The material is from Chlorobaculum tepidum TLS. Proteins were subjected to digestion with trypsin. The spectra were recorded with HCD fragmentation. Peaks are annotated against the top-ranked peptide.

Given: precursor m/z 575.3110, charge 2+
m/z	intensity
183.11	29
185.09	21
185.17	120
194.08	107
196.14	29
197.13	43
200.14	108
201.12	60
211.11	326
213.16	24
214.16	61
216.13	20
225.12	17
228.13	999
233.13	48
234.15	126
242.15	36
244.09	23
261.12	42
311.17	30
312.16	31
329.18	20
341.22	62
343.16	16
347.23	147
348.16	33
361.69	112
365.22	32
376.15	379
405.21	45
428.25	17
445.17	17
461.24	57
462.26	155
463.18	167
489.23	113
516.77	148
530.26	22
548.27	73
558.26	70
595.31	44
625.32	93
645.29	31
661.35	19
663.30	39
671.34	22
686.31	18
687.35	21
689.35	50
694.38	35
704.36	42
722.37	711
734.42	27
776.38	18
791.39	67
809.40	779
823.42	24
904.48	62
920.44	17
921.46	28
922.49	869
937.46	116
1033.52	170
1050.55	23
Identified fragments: y2 at 234.15 | y3 at 347.23 | y4 at 462.26 | y5 at 625.32 | y6 at 722.37 | y6²⁺ at 361.69 | y7 at 809.40 | y7²⁺ at 405.21 | y8 at 922.49 | y9 at 1050.55 | b2 at 228.13 | b3 at 341.22 | b4 at 428.25 | y2-H2O at 216.13 | y6-H2O at 704.36 | y7-H2O at 791.39 | y8-H2O at 904.48 | y9-NH3 at 1033.52 | y9-H2O²⁺ at 516.77 | b2-NH3 at 211.11 | b6-NH3 at 671.34 | a2 at 200.14 | int(IS-H2O) at 183.11 | int(SP) at 185.09 | int(IS) at 201.12 | int(QI-CO) at 214.16 | int(PY-CO) at 233.13 | int(QI) at 242.15 | int(PY) at 261.12 | int(QIS-H2O) at 311.17 | int(QIS) at 329.18 | int(SPY) at 348.16 | int(PYD) at 376.15 | int(ISPY) at 461.24 | int(SPYD) at 463.18 | int(PYDL) at 489.23
Proposed sequence: VQISPYDLSK
Confidence: firm
Alternatives: none
Precursor error: -0.3 ppm
Source protein: Translation initiation factor IF-1 (infA, Q8KAJ3)
Position in protein: 55-64
Organism: Chlorobaculum tepidum
Neutral mass: 1148.607 Da
Order not fixed by the main ion series: S9-K10